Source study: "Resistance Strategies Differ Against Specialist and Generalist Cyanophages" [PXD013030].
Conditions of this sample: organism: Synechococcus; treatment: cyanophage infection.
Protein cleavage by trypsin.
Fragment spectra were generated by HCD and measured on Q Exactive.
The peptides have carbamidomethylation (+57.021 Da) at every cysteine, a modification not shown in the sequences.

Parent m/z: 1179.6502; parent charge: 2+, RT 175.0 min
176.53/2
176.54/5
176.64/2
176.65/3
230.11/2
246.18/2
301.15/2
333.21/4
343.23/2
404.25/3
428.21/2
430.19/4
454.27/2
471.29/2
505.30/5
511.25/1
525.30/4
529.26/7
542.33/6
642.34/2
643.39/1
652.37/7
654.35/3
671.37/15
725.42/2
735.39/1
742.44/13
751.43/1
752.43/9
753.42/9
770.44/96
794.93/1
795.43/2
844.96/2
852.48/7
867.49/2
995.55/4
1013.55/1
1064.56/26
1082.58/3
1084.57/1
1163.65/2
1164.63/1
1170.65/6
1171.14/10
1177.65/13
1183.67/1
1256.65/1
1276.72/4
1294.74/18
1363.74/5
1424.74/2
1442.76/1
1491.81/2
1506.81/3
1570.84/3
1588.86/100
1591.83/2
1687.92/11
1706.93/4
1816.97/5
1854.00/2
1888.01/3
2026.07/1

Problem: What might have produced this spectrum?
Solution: KLTQAEVPQSVLPDTVFTASVK (confidence 99%)

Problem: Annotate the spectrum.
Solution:
y15	1588.86
b7	770.44
y10	1064.56
b12	1294.74
b6	671.37
a7	742.44
y11	1177.65
y16	1687.92
parent-NH3 2+	1171.14
b7-H2O	752.43
b7-NH3	753.42
y6	652.37
y8	852.48
parent-H2O 2+	1170.65
b5	542.33
y13	1363.74
y17	1816.97
y5	505.30
y3	333.21
y12	1276.72
b9	995.55
internal TQAE	430.19
b5-NH3	525.30
b16	1706.93
y18	1888.01
y4	404.25
b6-NH3	654.35
y15-H2O	1570.84
b14	1506.81
b10	1082.58
b4-NH3	454.27
internal TQ	230.11
b16-H2O 2+	844.96
b17	1854.00
b15-H2O 2+	795.43
b4	471.29
b8	867.49
y14	1491.81
b3	343.23
internal TQA	301.15
y2	246.18
y7	751.43
y15 2+	794.93
b19	2026.07
b19 2+	1013.55
b11-NH3	1164.63

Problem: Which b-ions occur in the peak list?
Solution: b3, b4, b5, b6, b7, b8, b9, b10, b12, b14, b16, b17 and b19.

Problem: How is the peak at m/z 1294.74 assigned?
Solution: m/z 1294.74, ion b12, the first 12 residues (KLTQAEVPQSVL), charge 1+.

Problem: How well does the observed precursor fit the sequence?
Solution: The calculated m/z comes out at 1179.6494, for an error of +0.7 ppm.

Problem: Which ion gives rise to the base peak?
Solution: The peak at m/z 1588.86 belongs to y15, i.e. the last 15 residues (PQSVLPDTVFTASVK), charge 1+.